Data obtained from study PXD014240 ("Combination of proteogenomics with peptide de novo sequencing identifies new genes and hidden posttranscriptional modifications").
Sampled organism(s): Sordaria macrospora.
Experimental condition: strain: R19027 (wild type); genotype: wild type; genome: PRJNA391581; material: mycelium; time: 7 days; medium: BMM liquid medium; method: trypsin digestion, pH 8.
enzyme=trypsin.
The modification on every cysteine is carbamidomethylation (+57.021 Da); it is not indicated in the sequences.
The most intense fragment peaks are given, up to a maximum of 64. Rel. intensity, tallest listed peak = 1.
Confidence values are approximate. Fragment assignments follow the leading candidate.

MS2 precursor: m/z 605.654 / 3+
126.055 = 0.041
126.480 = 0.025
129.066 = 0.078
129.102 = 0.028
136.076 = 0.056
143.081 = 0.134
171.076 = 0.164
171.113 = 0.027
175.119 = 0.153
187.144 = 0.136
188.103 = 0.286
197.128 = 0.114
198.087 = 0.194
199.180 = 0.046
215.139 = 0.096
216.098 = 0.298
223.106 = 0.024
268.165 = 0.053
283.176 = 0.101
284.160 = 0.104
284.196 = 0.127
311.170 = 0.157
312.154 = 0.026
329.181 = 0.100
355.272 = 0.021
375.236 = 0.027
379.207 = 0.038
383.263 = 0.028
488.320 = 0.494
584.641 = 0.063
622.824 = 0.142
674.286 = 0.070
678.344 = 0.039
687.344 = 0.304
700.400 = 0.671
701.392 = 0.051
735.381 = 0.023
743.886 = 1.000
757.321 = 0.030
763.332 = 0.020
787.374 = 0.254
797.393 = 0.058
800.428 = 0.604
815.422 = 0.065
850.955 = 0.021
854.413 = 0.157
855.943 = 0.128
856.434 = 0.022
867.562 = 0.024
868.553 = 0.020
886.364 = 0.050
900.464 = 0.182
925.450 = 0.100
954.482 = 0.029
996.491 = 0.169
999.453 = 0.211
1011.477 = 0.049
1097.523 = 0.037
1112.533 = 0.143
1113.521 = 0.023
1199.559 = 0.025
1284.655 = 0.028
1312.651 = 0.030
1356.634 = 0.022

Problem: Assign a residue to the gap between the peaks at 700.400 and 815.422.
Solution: For a gap of 115.022, the match is aspartate (D), with residue mass 115.027.

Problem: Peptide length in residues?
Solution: Number of residues: 15.

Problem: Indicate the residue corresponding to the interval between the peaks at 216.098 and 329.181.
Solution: The interval measures 113.083 and matches leucine or isoleucine (L/I), residue mass 113.084.

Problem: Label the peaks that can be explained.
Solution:
| m/z | ion |
|---|---|
| 175.119 | y1 |
| 187.144 | internal-TI-CO |
| 188.103 | a2 |
| 197.128 | internal-TI-H2O |
| 198.087 | b2-H2O |
| 215.139 | internal-TI |
| 216.098 | b2 |
| 311.170 | b3-H2O |
| 312.154 | b3-NH3 |
| 329.181 | b3 |
| 375.236 | y3 |
| 488.320 | y4 |
| 622.824 | y10²⁺ |
| 678.344 | y11-H2O²⁺ |
| 687.344 | y11²⁺ |
| 700.400 | y6 |
| 735.381 | y12-NH3²⁺ |
| 743.886 | y12²⁺ |
| 800.428 | y13²⁺ |
| 815.422 | y7 |
| 850.955 | y14²⁺ |

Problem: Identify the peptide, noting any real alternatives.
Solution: NTILECLRDPDISIR
Reliability: firm

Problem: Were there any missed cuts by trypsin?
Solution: 1; cleavage was missed after R8.

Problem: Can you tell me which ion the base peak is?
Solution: m/z 743.886 is labelled y12²⁺, which refers to the last 12 residues (LECLRDPDISIR), charge 2+.